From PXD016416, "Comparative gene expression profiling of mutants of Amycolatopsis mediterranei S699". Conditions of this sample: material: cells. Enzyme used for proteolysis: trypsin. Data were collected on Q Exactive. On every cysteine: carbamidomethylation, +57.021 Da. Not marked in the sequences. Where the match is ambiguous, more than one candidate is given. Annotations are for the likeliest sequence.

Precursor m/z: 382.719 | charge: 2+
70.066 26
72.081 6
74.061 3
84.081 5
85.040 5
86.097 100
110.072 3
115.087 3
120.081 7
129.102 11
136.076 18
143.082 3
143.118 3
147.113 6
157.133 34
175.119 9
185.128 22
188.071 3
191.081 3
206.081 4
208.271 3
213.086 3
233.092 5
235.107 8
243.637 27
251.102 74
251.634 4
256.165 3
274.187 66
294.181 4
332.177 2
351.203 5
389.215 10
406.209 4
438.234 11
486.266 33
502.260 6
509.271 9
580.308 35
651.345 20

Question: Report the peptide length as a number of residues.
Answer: Number of residues: 8.

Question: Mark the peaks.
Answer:
147.113  y1 +K
294.181  y2 +F
351.203  y3 +G
438.234  y4 +S
509.271  y5 +A
580.308  y6 +A
651.345  y7 +A
185.128  b2 +LA
256.165  b3 +A
129.102  y1-18
157.133  a2
115.087  int(AA-28)
143.082  int(AA)
84.081  immonium K-17
86.097  immonium L/I
120.081  immonium F

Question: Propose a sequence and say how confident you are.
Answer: LAAASGFK (prob. 99%)

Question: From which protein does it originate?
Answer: Short-chain dehydrogenase/reductase (RAM_24880, A0A9R0UA41), residues 22 to 29.